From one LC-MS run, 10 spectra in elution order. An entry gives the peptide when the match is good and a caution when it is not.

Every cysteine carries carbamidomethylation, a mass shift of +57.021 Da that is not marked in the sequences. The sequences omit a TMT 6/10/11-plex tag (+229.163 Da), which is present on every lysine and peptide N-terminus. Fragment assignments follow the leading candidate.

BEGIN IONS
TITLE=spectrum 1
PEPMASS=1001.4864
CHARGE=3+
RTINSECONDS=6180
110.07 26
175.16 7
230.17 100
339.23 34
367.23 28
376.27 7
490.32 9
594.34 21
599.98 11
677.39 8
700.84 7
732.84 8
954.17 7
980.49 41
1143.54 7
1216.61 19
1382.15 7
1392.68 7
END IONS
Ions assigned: 376.27: y1; 490.32: y2; 1216.61: y8; 980.49: y14²⁺; 367.23: b1; 339.23: a1; 110.07: imm H; 230.17: tag ion
Proposed peptide: HM(+15.99)LGEDDYTRPPEPVY(+79.97)STVNK (85%)
Explained intensity: 75%
Bond coverage: 5 of 20
Taxon: Mus musculus

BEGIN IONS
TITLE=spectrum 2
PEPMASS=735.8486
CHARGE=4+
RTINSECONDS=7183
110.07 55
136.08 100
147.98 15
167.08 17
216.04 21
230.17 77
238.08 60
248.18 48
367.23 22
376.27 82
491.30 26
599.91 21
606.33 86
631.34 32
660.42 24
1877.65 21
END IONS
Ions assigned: 376.27: y1; 491.30: y2; 606.33: y3; 367.23: b1; 631.34: b3; 110.07: imm H; 136.08: imm Y; 216.04: imm Y(ph); 230.17: tag ion
Proposed peptide: HYTVGSY(+79.97)DSLTSHSDYVIDDK (30%); HYTVGSYDSLTSHSDY(+79.97)VIDDK (25%); HYTVGS(+79.97)YDSLTSHSDYVIDDK (5%); HYTVGSYDS(+79.97)LTSHSDYVIDDK (5%)
Localization is not certain.

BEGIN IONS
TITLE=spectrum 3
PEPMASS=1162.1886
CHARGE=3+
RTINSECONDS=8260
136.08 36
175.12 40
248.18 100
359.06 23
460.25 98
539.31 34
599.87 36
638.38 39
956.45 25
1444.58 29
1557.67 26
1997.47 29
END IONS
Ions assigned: 175.12: y1; 460.25: y4; 956.45: y8; 1444.58: y12; 1557.67: y13; 539.31: b3; 638.38: b4; 359.06: int DY(+79.97); 136.08: imm Y
Proposed peptide: THAVSVSETDDY(+79.97)AEIIDEEDTYTMPSTR (50%); THAVSVS(+79.97)ETDDYAEIIDEEDTYTMPSTR (15%); THAVS(+79.97)VSETDDYAEIIDEEDTYTMPSTR (15%); THAVSVSET(+79.97)DDYAEIIDEEDTYTMPSTR (10%)
Localization is not certain.
Taxon: Mus musculus

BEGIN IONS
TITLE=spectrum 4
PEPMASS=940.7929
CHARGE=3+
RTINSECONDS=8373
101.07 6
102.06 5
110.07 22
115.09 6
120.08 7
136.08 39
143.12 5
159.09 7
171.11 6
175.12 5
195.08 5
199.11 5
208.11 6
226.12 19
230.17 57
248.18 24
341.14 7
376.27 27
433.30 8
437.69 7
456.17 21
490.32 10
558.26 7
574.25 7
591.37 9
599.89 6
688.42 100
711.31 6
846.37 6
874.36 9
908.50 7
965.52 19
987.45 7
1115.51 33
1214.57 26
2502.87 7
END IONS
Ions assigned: 376.27: y1; 433.30: y2; 490.32: y3; 591.37: y4; 688.42: y5; 908.50: y7; 965.52: y8; 574.25: b2; 711.31: b3; 874.36: b4; 437.69: b4²⁺; 987.45: b5; 1115.51: b6; 558.26: b6²⁺; 1214.57: b7; 846.37: a4; 171.11: int PT-CO; 199.11: int PT; 226.12: int PQ; 341.14: int PQD; 456.17: int PQDD; 101.07: imm Q; 110.07: imm H; 136.08: imm Y; 159.09: imm W; 230.17: tag ion
Proposed peptide: TY(+79.97)HYLQVPQDDWGGYPTGGK (99%)
Explained intensity: 86%
Bond coverage: 13 of 19
Taxon: Mus musculus

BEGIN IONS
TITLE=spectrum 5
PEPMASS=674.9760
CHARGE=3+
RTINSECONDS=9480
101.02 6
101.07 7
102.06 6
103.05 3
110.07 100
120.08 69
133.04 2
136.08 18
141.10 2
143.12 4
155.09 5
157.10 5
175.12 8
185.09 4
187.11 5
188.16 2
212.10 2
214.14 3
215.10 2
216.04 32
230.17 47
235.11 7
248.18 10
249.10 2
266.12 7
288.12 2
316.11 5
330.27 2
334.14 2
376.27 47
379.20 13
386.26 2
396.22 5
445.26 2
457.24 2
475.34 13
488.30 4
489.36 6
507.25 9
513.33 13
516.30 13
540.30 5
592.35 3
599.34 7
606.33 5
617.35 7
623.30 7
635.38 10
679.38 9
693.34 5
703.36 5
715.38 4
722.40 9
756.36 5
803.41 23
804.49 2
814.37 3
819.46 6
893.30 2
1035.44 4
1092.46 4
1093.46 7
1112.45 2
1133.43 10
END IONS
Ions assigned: 175.12: y1; 715.38: y6; 540.30: b2; 703.36: b3; 1093.46: b5; 101.07: imm Q; 120.08: imm F; 136.08: imm Y; 216.04: imm Y(ph); 230.17: tag ion
Proposed peptide: YFYFY(+79.97)NTGLQNQR (85%)
Explained intensity: 31%
Bond coverage: 5 of 12
Taxon: Mus musculus

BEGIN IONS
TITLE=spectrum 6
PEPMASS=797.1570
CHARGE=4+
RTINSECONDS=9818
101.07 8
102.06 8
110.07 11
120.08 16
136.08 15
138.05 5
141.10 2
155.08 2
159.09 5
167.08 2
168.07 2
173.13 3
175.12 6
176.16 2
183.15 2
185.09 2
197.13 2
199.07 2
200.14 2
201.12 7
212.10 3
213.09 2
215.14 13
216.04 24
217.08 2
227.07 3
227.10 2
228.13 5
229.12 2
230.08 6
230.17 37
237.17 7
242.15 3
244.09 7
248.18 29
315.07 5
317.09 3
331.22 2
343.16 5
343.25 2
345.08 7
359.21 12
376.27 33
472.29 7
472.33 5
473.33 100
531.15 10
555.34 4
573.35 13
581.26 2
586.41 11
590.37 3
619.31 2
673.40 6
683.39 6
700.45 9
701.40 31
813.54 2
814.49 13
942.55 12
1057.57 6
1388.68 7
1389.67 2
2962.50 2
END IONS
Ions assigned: 376.27: y1; 473.33: y2; 237.17: y2²⁺; 586.41: y3; 700.45: y4; 813.54: y5; 359.21: b1; 472.29: b2; 573.35: b3; 701.40: b4; 814.49: b5; 942.55: b6; 1057.57: b7; 555.34: b3-H2O; 683.39: b4-H2O; 331.22: a1; 673.40: a4; 197.13: int IT-H2O; 199.07: int DT-H2O; 200.14: int IN-CO; 201.12: int DI-CO; 215.14: int IT; 217.08: int DT; 228.13: int IN; 229.12: int DI; 230.08: int ND; 242.15: int QI; 244.09: int QD; 315.07: int Y(+79.97)A; 317.09: int TY(+79.97)-CO; 343.16: int NDI; 345.08: int TY(+79.97); 531.15: int TY(+79.97)AD; 101.07: imm Q; 102.06: imm E; 136.08: imm Y; 216.04: imm Y(ph); 230.17: tag ion
Proposed peptide: EITQIQDTNDINDITY(+79.97)ADLNLPK (80%); EITQIQDTNDINDIT(+79.97)YADLNLPK (10%); EITQIQDT(+79.97)NDINDITYADLNLPK (5%)
Localization is not certain.

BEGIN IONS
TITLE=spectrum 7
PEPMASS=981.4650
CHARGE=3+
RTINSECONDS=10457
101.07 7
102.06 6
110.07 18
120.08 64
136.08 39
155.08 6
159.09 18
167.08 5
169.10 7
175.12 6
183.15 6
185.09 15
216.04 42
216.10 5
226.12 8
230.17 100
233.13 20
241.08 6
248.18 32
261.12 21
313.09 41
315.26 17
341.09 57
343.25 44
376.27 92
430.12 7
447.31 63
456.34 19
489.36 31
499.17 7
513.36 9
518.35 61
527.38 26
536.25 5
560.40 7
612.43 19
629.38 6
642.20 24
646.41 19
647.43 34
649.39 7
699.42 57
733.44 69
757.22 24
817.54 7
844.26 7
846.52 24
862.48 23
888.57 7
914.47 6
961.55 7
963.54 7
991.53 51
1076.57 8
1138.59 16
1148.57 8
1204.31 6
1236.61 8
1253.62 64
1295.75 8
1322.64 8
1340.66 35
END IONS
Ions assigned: 376.27: y1; 447.31: y2; 518.35: y3; 646.41: y4; 733.44: y5; 846.52: y6; 961.55: y7; 1076.57: y8; 343.25: b1; 456.34: b2; 527.38: b3; 699.42: b5; 862.48: b6; 991.53: b7; 1138.59: b8; 1253.62: b9; 1340.66: b10; 629.38: y4-NH3; 1322.64: b10-H2O; 315.26: a1; 963.54: a7; 167.08: int SP-H2O; 185.09: int SP; 216.10: int SQ; 313.09: int PY(+79.97)-CO; 341.09: int PY(+79.97); 430.12: int Y(+79.97)W; 642.20: int PY(+79.97)WD; 757.22: int PY(+79.97)WDD; 101.07: imm Q; 102.06: imm E; 120.08: imm F; 136.08: imm Y; 159.09: imm W; 216.04: imm Y(ph); 230.17: tag ion
Proposed peptide: ILAGDYEFDSPY(+79.97)WDDISQAAK (98%)
Explained intensity: 79%
Bond coverage: 17 of 20
Taxon: Mus musculus

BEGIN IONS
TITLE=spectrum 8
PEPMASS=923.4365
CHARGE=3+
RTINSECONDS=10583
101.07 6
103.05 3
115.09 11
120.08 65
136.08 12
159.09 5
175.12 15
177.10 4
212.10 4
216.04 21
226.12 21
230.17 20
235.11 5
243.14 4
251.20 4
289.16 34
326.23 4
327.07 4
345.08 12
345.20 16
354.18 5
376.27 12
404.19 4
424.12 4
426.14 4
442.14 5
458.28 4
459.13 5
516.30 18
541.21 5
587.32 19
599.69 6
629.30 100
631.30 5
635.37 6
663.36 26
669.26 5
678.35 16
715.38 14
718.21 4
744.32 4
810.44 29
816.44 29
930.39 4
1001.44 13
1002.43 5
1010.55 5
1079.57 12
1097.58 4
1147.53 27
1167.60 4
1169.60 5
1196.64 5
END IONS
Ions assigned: 175.12: y1; 289.16: y2; 404.19: y3; 629.30: y5; 744.32: y6; 930.39: y7; 1001.44: y8; 516.30: b3; 663.36: b4; 810.44: b5; 1010.55: b7; 1097.58: b8; 1196.64: b9; 1079.57: b8-H2O; 635.37: a4; 226.12: int PQ; 327.07: int TY(+79.97)-H2O; 345.08: int TY(+79.97); 459.13: int TY(+79.97)N; 101.07: imm Q; 120.08: imm F; 136.08: imm Y; 159.09: imm W; 216.04: imm Y(ph); 230.17: tag ion
Proposed peptide: TGQFFLSSVTY(+79.97)NLAWDPQDNR (90%); TGQFFLSSVT(+79.97)YNLAWDPQDNR (5%)
Localization is not certain.
Explained intensity: 66%
Bond coverage: 13 of 20
Taxon: Mus musculus

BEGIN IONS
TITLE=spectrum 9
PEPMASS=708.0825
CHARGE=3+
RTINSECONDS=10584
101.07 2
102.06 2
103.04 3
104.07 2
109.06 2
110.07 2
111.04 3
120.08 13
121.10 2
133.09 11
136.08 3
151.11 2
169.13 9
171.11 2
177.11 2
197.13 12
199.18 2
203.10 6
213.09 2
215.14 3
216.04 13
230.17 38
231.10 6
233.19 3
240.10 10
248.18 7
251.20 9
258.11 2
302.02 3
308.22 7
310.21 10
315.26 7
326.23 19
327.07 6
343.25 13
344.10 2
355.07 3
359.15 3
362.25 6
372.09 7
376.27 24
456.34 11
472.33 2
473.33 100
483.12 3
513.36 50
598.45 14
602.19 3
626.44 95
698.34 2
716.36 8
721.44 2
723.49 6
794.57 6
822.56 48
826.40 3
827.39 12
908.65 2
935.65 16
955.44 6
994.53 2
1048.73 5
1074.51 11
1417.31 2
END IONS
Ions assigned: 376.27: y1; 473.33: y2; 716.36: y3; 1074.51: y6; 343.25: b1; 456.34: b2; 513.36: b3; 626.44: b4; 723.49: b5; 822.56: b6; 935.65: b7; 1048.73: b8; 827.39: y4-NH3; 955.44: y5-H2O; 315.26: a1; 598.45: a4; 794.57: a6; 169.13: int PV-CO; 171.11: int LG; 197.13: int PV; 203.10: int TE-CO; 213.09: int TE-H2O; 215.14: int IT; 231.10: int TE; 240.10: int EQ-H2O; 258.11: int EQ; 310.21: int IPV; 344.10: int QY(+79.97)-CO; 359.15: int TEQ; 372.09: int QY(+79.97); 602.19: int TEQY(+79.97); 101.07: imm Q; 102.06: imm E; 136.08: imm Y; 216.04: imm Y(ph); 230.17: tag ion
Proposed peptide: ILGIPVIITEQY(+79.97)PK (99%)
Explained intensity: 82%
Bond coverage: 11 of 13
Taxon: Mus musculus

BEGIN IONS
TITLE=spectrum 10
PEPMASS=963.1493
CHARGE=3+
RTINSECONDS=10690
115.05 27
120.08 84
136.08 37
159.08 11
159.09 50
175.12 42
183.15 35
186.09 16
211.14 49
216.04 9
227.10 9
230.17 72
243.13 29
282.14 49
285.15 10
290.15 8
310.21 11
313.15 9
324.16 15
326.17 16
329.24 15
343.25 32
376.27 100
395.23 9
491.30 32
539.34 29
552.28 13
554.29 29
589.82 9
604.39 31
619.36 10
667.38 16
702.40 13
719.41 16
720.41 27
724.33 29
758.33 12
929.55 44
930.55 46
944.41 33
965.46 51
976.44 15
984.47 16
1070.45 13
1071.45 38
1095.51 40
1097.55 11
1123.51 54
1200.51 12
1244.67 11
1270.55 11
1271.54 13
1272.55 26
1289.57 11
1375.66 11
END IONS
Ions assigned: 376.27: y1; 491.30: y2; 604.39: y3; 719.41: y4; 929.55: y6; 329.24: b1; 758.33: b4; 944.41: b5; 1270.55: b8-H2O; 326.17: int PID; 136.08: imm Y; 159.09: imm W; 216.04: imm Y(ph); 230.17: tag ion; 930.55: y6+i; 1271.54: b8-H2O+i
Proposed peptide: VGEY(+79.97)WWSAILEGEEPIDIDK (90%)
Explained intensity: 37%
Bond coverage: 8 of 19
Taxon: Mus musculus

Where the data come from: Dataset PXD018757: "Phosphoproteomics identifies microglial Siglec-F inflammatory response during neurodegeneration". The sample was prepared from Mus musculus. The sample: method: TMT labelled, phosphopeptide enrichment, LC-MS/MS; extract: phosphotyrosine enrichment. For digestion, trypsin was used. Dissociation method: HCD.